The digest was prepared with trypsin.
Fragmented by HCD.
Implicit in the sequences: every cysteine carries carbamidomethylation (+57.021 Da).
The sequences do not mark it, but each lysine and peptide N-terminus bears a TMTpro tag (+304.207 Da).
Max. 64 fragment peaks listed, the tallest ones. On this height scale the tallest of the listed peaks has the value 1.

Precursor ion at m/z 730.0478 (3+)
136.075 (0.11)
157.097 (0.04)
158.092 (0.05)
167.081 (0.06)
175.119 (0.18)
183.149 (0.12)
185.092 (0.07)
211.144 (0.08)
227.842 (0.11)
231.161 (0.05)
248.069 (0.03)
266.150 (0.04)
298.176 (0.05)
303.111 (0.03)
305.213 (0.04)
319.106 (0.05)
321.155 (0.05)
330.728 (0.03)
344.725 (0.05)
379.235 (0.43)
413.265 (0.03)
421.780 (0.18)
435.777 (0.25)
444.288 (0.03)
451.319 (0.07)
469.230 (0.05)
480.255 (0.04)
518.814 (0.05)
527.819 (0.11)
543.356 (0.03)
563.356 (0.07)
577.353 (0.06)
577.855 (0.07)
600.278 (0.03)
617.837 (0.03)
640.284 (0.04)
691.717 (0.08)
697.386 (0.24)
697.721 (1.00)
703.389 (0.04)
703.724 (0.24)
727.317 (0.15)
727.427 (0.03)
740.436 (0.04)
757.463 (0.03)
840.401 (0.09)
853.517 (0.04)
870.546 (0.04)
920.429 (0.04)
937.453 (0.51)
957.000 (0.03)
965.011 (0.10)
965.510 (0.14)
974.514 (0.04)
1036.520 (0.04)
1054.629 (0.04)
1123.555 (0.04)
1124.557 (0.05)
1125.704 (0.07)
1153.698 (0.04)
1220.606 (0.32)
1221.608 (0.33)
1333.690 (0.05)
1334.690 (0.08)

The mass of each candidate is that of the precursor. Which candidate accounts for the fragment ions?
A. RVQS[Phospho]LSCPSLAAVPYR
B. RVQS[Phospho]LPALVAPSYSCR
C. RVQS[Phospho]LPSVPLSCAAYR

Candidate C. Matched b and y ions stand at 5 for A, 6 for B and 13 for C.

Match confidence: 99%
Assignments:
mz,ion
136.075,imm(Y)
157.097,int PS-28
158.092,y1-17
167.081,int PS-18
175.119,y1
183.149,int LP-28
185.092,int PS
211.144,int LP
231.161,b1^2
248.069,int SC
298.176,int LPS
303.111,int CAA
305.213,cleaved tag
319.106,int SCA
321.155,y2-17
344.725,b3^2
379.235,b4-98^2
435.777,b5-98^2
469.230,y8^2
480.255,y4
527.819,b7-98^2
543.356,b2-17
577.353,b8-98^2
577.855,b8-98^2 13C
600.278,int PLSCAA
640.284,y5
697.386,precursor-98^3
727.317,y6
757.463,b4-98
840.401,y7
870.546,b5-98
920.429,y8-17
937.453,y8
1036.520,y9
1054.629,b7-98
1123.555,y10
1124.557,y10 13C
1153.698,b8-98
1220.606,y11
1221.608,y11 13C
1333.690,y12
1334.690,y12 13C